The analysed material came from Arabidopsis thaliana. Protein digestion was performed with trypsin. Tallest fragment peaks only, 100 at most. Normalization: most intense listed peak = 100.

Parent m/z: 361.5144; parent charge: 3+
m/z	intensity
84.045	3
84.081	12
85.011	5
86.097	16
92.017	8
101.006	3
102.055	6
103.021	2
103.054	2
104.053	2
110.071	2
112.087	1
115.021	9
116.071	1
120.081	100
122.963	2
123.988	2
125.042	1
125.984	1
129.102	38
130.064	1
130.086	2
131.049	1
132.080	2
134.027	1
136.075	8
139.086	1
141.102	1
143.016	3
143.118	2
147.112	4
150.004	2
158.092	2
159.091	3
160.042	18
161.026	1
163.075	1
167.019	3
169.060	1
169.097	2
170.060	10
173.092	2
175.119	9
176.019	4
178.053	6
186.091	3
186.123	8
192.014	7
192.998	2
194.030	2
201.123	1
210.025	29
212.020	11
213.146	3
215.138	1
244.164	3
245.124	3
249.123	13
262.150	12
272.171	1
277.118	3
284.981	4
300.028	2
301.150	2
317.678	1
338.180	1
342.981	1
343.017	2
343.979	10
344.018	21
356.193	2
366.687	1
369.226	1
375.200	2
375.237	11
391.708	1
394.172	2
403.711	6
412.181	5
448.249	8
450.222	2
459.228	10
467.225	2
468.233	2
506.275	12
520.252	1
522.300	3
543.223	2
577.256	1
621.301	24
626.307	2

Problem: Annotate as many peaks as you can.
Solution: 175.119 is y1+ | 262.150 is y2+ | 375.237 is y3+ | 506.275 is y4+ | 621.301 is y5+ | 375.200 is y6++ | 403.711 is y7++ | 468.233 is y8++ | 277.118 is b2+ | 577.256 is b5+ | 158.092 is y1-NH3+ | 245.124 is y2-NH3+ | 366.687 is y6-NH3++ | 459.228 is y8-H2O++ | 249.123 is a2+ | 186.123 is internal GK | 201.123 is internal LS | 301.150 is internal GKD | 84.045 is imm E-H2O | 84.081 is imm K-NH3 | 86.097 is imm L/I | 102.055 is imm E | 104.053 is imm M | 112.087 is imm R-NH3 | 120.081 is imm F

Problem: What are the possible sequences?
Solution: FEGKDMLSR
Estimated confidence: near certain

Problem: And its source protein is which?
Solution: Eukaryotic translation initiation factor 3 subunit A (TIF3A1, Q9LD55), residues 366 to 374 (not unique: other genes encoding it, 3).

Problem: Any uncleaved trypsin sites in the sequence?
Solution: Uncut after K4; total 1.

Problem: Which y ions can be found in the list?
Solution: y1, y2, y3, y4, y5, y6, y7 and y8.

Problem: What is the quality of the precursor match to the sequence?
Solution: The theoretical value, m/z 361.5148, yields a relative error of -1.2 ppm.